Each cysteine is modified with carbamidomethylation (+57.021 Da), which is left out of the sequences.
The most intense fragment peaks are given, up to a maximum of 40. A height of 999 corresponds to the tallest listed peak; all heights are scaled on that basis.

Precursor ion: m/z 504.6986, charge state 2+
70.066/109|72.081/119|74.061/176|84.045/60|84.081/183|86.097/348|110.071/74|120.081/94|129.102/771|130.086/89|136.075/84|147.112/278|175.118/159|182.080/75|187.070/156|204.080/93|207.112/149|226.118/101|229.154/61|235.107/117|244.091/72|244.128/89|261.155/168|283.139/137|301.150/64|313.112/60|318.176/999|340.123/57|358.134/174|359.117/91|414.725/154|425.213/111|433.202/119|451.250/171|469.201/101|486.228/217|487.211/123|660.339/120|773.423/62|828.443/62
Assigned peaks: 175.118 [y1 +R], 204.080 [a2], 84.045 [immonium E-H2O], 136.075 [immonium Y]
Call: CAEM[Oxidation]YYR
Certainty: 0.60

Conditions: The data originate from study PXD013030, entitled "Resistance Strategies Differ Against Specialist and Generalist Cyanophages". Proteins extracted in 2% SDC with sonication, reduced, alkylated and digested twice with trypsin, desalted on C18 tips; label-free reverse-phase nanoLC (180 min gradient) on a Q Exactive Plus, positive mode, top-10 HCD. Recorded for this sample: organism: Synechococcus; treatment: cyanophage infection. Enzyme used for proteolysis: trypsin. Method used for fragmentation: HCD.